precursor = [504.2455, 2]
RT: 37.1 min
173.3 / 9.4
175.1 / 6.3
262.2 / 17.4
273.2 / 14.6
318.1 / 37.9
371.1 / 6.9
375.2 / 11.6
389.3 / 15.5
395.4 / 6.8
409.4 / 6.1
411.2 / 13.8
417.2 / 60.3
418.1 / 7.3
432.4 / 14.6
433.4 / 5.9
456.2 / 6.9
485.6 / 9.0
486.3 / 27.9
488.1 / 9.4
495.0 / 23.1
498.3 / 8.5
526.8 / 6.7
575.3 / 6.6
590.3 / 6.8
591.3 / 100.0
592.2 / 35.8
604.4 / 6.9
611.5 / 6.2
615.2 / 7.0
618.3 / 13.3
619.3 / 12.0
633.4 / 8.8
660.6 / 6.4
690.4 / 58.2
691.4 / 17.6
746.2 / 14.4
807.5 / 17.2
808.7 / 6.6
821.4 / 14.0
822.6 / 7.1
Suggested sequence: DAMVSQ(+0.98)LSR
Certainty: probable
Other contenders: -
Calculated monoisotopic mass: 1006.4753 Da; Explained intensity: 65%; Bond coverage: 6 of 8; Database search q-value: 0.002; From protein: Myosin-4 (Myh4, Q5SX39); Measured neutral mass: 1006.476 Da
Annotated peaks:
  591.3 y5
  417.2 b4
  690.4 y6
  318.1 b3
  592.2 y5 isotope
  486.3 y4-H2O
  691.4 y6 isotope
  262.2 y2
  746.2 b7
  821.4 y7
  411.2 y7++
  375.2 y3
  633.4 b6
  418.1 b4 isotope
  615.2 b6-H2O
  175.1 y1

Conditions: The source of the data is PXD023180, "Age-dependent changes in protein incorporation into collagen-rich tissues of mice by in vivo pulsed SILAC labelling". The origin of the sample is Mus musculus. Recorded for this sample: treatment: pulsed SILAC heavy lysine diet. Protein cleavage by trypsin. Fragmentation method: CID. Fragment tolerance: 0.5 m/z.